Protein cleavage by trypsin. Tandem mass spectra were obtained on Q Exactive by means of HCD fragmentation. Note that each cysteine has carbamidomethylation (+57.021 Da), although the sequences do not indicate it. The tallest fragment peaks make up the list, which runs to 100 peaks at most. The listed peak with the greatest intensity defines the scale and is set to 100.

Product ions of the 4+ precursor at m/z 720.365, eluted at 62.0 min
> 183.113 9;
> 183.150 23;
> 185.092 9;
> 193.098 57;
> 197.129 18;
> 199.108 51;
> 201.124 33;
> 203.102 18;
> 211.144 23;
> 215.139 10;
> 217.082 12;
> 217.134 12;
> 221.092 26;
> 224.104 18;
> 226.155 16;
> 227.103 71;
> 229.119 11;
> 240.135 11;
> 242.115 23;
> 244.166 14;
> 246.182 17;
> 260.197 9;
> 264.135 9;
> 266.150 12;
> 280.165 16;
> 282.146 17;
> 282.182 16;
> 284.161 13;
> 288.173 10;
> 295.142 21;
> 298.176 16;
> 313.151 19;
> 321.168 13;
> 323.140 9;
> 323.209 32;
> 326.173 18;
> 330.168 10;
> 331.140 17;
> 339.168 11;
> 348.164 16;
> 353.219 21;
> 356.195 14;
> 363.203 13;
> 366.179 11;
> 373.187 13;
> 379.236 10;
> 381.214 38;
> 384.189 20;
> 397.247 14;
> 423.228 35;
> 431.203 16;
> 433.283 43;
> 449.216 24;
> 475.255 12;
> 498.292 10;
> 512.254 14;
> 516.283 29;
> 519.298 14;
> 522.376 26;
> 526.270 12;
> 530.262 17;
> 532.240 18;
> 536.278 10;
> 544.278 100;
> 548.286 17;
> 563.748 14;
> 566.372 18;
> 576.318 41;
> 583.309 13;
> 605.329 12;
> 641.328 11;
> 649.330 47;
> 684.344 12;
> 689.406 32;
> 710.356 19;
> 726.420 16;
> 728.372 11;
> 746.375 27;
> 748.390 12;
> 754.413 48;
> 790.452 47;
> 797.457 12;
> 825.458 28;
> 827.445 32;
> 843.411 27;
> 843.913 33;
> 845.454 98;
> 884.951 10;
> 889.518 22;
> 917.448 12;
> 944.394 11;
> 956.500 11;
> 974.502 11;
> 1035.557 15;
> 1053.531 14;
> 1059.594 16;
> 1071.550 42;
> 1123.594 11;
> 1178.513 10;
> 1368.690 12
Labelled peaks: 246.182 y2, 519.298 y4, 576.318 y5, 689.406 y6, 790.452 y7, 889.518 y8, 1123.594 y10, 203.102 b2, 583.309 b6, 746.375 b7, 956.500 b9, 1059.594 y10-CH4SO, 917.448 y18-NH3^2, 185.092 b2-H2O, 282.146 b3-H2O, 728.372 b7-H2O
Rank 1: TTPPSVYPLAPGSAAQTN[Deamidated]SM[Oxidation]VTLGCLVK picked at isotope +1
Estimated confidence: 0.60
Could also be: TTPPSVYPLAPGSAAQ[Deamidated]TNSM[Oxidation]VTLGCLVK picked at isotope +1 (0.25)
Observed mass: 2877.431 Da (M+1 peak)